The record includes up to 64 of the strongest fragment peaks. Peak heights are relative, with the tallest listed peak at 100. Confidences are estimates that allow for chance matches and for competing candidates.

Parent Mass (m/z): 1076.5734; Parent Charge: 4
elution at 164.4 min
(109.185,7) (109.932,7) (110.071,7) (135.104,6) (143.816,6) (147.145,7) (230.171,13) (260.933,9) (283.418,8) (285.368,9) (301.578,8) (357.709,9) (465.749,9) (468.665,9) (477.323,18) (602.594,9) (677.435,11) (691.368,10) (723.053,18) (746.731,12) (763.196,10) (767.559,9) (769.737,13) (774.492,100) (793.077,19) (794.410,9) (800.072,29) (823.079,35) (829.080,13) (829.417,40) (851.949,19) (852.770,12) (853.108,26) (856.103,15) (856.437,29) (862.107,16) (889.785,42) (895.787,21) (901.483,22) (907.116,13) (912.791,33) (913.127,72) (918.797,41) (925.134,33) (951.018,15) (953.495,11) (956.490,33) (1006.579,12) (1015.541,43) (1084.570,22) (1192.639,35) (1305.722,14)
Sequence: (tmt)-TLADAEGDVFRGLQVVEHAC(cam)SVTSLLLGETMPSITK(tmt) [90%]
PTMs: a TMT 6/10/11-plex tag on the N-terminus, carbamidomethylation on C20 and a TMT 6/10/11-plex tag on K36
Elemental formula: C182[13C]8H314N46[15N]2O60S2
Precursor error: -0.0 ppm
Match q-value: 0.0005
Protein match: methylmalonate-semialdehyde dehydrogenase (CoA acylating) (ALDH6A1, A0ABI8AAA9)
Species: Felis catus
Measured neutral mass: 4302.264 Da
Labelled peaks:
477.32 → y2 +TK(tmt)
677.44 → y4 +SI
774.49 → y5 +P
1006.58 → y7 +TM
1192.64 → y9 +GE
1305.72 → y10 +L
851.95 → b14++
901.48 → b15++ +V
951.02 → b16++ +V
1015.54 → b17++ +E
723.05 → b18+++ +H
746.73 → b19+++ +A
800.07 → b20+++ +C(cam)
829.08 → b21+++ +S
862.11 → b22+++ +V
895.79 → b23+++ +T
110.07 → Imm-H
230.17 → whole tag

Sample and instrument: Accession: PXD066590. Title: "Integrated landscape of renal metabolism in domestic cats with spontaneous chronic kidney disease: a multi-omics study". Sample organism: Felis catus. Sample details: material: kidney medulla. The digestion used trypsin. Measured on Orbitrap Fusion Lumos.